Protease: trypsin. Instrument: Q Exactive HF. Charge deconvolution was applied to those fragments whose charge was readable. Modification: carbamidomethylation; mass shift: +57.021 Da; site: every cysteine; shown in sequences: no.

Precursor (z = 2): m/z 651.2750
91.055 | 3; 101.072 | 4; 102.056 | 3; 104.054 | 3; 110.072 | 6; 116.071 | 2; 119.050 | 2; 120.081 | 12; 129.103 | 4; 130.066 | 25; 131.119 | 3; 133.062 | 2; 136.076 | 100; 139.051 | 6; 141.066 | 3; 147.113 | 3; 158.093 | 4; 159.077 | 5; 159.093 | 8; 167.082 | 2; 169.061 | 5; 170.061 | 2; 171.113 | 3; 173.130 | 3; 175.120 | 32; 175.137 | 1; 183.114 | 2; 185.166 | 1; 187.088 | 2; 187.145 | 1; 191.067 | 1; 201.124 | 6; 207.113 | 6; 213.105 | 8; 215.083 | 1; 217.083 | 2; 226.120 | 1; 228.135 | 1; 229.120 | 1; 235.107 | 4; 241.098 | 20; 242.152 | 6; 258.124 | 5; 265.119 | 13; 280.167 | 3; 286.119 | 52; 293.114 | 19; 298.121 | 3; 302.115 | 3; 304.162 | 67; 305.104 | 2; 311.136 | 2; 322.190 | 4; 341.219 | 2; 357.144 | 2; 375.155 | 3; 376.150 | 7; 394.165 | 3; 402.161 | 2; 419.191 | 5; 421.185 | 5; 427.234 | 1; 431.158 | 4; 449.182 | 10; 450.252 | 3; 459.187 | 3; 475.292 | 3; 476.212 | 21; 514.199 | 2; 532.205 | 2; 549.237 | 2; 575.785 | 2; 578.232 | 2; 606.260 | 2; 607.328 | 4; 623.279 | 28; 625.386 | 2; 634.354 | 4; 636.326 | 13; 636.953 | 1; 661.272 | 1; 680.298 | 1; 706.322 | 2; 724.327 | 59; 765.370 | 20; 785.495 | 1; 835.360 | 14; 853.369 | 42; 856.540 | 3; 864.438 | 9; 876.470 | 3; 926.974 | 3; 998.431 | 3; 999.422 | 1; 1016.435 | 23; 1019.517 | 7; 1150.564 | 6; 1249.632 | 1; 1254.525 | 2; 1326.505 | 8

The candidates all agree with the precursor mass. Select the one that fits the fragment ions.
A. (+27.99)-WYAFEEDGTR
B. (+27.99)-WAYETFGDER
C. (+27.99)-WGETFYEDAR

Candidate B.

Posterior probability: 90%
Peak identities: imm(E) (102.056); imm(F) (120.081); imm(Y) (136.076); y1-NH3 (158.093); imm(W) (159.093); y1 (175.120); a1 (187.088); internal-AY-CO (207.113); b1 (215.083); internal-AY (235.107); a2 (258.124); internal-YE-CO (265.119); b2 (286.119); internal-YE (293.114); y2 (304.162); internal-YET-H2O (376.150); internal-YET (394.165); y3-NH3 (402.161); y3 (419.191); a3 (421.185); b3 (449.182); y4-NH3 (459.187); y4 (476.212); b4 (578.232); y5 (623.279); y6-H2O (706.322); y6 (724.327); y7-H2O (835.360); y7 (853.369); y8-H2O (998.431); y8 (1016.435)